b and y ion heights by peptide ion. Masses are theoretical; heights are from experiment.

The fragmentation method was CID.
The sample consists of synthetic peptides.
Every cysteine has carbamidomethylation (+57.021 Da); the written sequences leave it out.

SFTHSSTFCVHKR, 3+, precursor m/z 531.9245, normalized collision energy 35
175.1190   17% [y1]
220.6400   7% [y3²⁺]
235.1077   19% [b2]
270.1743   4% [y4²⁺]
303.2139   11% [y2]
336.1554   7% [b3]
350.1896   11% [y5²⁺]
374.6667   2% [b7²⁺]
423.7238   11% [y6²⁺]
440.2728   50% [y3]
448.2009   78% [b8²⁺]
473.2143   17% [b4]
474.2476   19% [y7²⁺]
517.7637   43% [y8²⁺]
539.3412   22% [y4]
560.2463   9% [b5]
561.2797   94% [y9²⁺]
577.7504   4% [b10²⁺]
629.8091   100% [y10²⁺]
646.2798   9% [b11²⁺]
647.2784   6% [b6]
680.3329   85% [y11²⁺]
699.3719   15% [y5]
710.3273   28% [b12²⁺]
748.3260   6% [b7]
846.4403   13% [y6]
895.3945   4% [b8]
947.4880   4% [y7]
1034.5200   4% [y8]
1121.5520   4% [y9]

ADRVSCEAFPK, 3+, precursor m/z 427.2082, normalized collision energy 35
147.1128   4% [y1]
172.0899   1% [b3²⁺]
187.0713   7% [b2]
221.6241   3% [b4²⁺]
231.6392   3% [y4²⁺]
244.1656   31% [y2]
265.1401   15% [b5²⁺]
296.1605   2% [y5²⁺]
343.1725   17% [b3]
345.1554   39% [b6²⁺]
376.1758   42% [y6²⁺]
391.2340   55% [y3]
409.6767   64% [b7²⁺]
419.6918   13% [y7²⁺]
442.2408   24% [b4]
445.1953   16% [b8²⁺]
462.2711   100% [y4]
469.2260   4% [y8²⁺]
518.7295   11% [b9²⁺]
529.2729   34% [b5]
547.2766   31% [y9²⁺]
567.2559   5% [b10²⁺]
591.3137   77% [y5]
604.7900   47% [y10²⁺]
689.3035   13% [b6]
751.3444   17% [y6]
818.3461   6% [b7]
838.3763   4% [y7]
889.3832   4% [b8]

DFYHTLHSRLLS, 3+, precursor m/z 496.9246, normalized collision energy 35
219.1339   4% [y2]
244.6632   2% [y4²⁺]
263.1026   12% [b2]
288.1792   1% [y5²⁺]
332.2180   6% [y3]
356.7086   16% [y6²⁺]
389.1819   2% [b6²⁺]
413.2507   7% [y7²⁺]
426.1660   8% [b3]
457.7114   11% [b7²⁺]
463.7745   17% [y8²⁺]
488.3191   76% [y4]
532.3040   51% [y9²⁺]
563.2249   5% [b4]
575.3511   28% [y5]
579.2780   4% [b9²⁺]
613.8356   100% [y10²⁺]
635.8200   11% [b10²⁺]
664.2725   4% [b5]
687.3699   4% [y11²⁺]
692.3621   32% [b11²⁺]
712.4100   8% [y6]
777.3566   4% [b6]
825.4941   3% [y7]
926.5418   7% [y8]

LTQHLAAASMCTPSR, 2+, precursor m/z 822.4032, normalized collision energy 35
359.2037   7% [y3]
455.1995   1% [y8²⁺]
460.2514   5% [y4]
480.2565   7% [b4]
490.7180   2% [y9²⁺]
593.3406   37% [b5]
620.2820   11% [y5]
651.3081   18% [y12²⁺]
664.3777   27% [b6]
691.8314   2% [b13²⁺]
715.3374   9% [y13²⁺]
735.4148   23% [b7]
751.3226   16% [y6]
765.8612   8% [y14²⁺]
806.4519   23% [b8]
838.3546   36% [y7]
893.4839   9% [b9]
909.3917   46% [y8]
980.4288   55% [y9]
1024.5244   3% [b10]
1051.4659   100% [y10]
1164.5500   31% [y11]
1184.5551   7% [b11]
1285.6028   6% [b12]
1301.6089   11% [y12]
1469.6875   3% [b14]

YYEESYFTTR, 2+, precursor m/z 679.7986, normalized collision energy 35
276.1666   2% [y2]
327.1339   57% [b2]
387.6927   5% [y6²⁺]
452.2140   5% [y7²⁺]
456.1765   23% [b3]
516.7353   14% [y8²⁺]
524.2827   11% [y4]
585.2191   36% [b4]
598.2669   18% [y9²⁺]
672.2512   41% [b5]
687.3461   57% [y5]
774.3781   64% [y6]
903.4207   61% [y7]
1032.4633   100% [y8]
1195.5266   5% [y9]

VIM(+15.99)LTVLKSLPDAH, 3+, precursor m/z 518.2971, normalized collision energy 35
213.1598   6% [b2]
220.1004   1% [y4²⁺]
227.1139   6% [y2]
360.1952   4% [b3]
384.2060   2% [y7²⁺]
439.1936   23% [y4]
440.7480   3% [y8²⁺]
457.7908   9% [b8²⁺]
473.2792   4% [b4]
490.2822   35% [y9²⁺]
501.3068   18% [b9²⁺]
540.8060   4% [y10²⁺]
552.2776   1% [y5]
557.8489   4% [b10²⁺]
574.3269   2% [b5]
597.3481   14% [y11²⁺]
639.3097   12% [y6]
663.8887   11% [b12²⁺]
670.8658   100% [y12²⁺]
673.3953   2% [b6]
699.4073   1% [b13²⁺]
727.4078   9% [y13²⁺]
786.4794   2% [b7]
1001.6064   2% [b9]
1114.6904   2% [b10]

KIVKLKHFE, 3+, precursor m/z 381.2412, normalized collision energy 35
242.1863   6% [b2]
280.6450   100% [y4²⁺]
291.7205   22% [b5²⁺]
341.2547   9% [b3]
401.2345   19% [y6²⁺]
424.2975   6% [b7²⁺]
432.1878   6% [y3]
450.7687   9% [y7²⁺]
469.3497   12% [b4]
497.8317   6% [b8²⁺]
507.3108   47% [y8²⁺]
560.2827   25% [y4]
582.4337   22% [b5]
801.4617   12% [y6]

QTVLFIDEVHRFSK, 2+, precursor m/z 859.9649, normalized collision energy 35
381.2133   12% [y3]
442.2660   12% [b4]
451.7458   6% [y7²⁺]
537.3143   21% [y4]
565.8013   12% [y9²⁺]
589.3344   6% [b5]
591.8113   12% [b10²⁺]
639.3355   21% [y10²⁺]
669.8619   24% [b11²⁺]
674.3733   48% [y5]
695.8775   27% [y11²⁺]
702.4185   12% [b6]
743.3961   39% [b12²⁺]
745.4117   30% [y12²⁺]
773.4417   45% [y6]
786.9121   64% [b13²⁺]
795.9355   100% [y13²⁺]
817.4454   73% [b7]
902.4843   61% [y7]
946.4880   6% [b8]
1017.5112   45% [y8]
1045.5564   6% [b9]
1130.5953   36% [y9]
1182.6154   12% [b10]
1277.6637   24% [y10]
1338.7164   6% [b11]
1390.7478   9% [y11]
1485.7849   9% [b12]
1489.8162   6% [y12]
1572.8169   6% [b13]
1590.8639   3% [y13]

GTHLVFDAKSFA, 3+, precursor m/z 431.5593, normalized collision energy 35
159.0764   3% [b2]
237.1234   3% [y2]
254.6475   15% [b5²⁺]
262.1474   9% [y5²⁺]
296.1353   4% [b3]
319.6609   46% [y6²⁺]
324.1554   5% [y3]
328.1818   47% [b6²⁺]
385.6952   62% [b7²⁺]
393.1951   100% [y7²⁺]
409.2194   27% [b4]
421.2138   12% [b8²⁺]
442.7292   4% [y8²⁺]
452.2504   29% [y4]
485.2613   4% [b9²⁺]
508.2878   56% [b5]
523.2875   67% [y5]
528.7773   6% [b10²⁺]
567.8007   6% [y10²⁺]
602.3115   79% [b11²⁺]
618.3246   14% [y11²⁺]
638.3144   92% [y6]
655.3562   23% [b6]
770.3832   6% [b7]
785.3828   12% [y7]
841.4203   3% [b8]

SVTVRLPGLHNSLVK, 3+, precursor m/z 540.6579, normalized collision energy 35
187.1077   3% [b2]
349.2032   4% [y6²⁺]
482.7823   3% [y9²⁺]
530.8167   5% [b10²⁺]
560.3402   3% [y5]
587.8382   1% [b11²⁺]
617.3749   3% [y11²⁺]
631.3542   2% [b12²⁺]
656.4090   2% [b6]
666.9092   8% [y12²⁺]
687.8962   6% [b13²⁺]
697.3992   4% [y6]
717.4330   100% [y13²⁺]
737.4304   12% [b14²⁺]
810.4832   1% [y7]
923.5673   3% [b9]

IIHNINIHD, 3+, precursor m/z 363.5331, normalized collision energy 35
134.0448   3% [y1]
227.1754   3% [b2]
239.6423   5% [b4²⁺]
249.6190   2% [y4²⁺]
271.1037   6% [y2]
296.1843   7% [b5²⁺]
306.1610   8% [y5²⁺]
353.2057   12% [b6²⁺]
363.1825   1% [y6²⁺]
384.1878   16% [y3]
431.7119   37% [y7²⁺]
478.2773   19% [b4]
488.2540   100% [y8²⁺]
498.2307   36% [y4]
591.3613   3% [b5]
611.3148   2% [y5]
705.4042   1% [b6]
725.3577   4% [y6]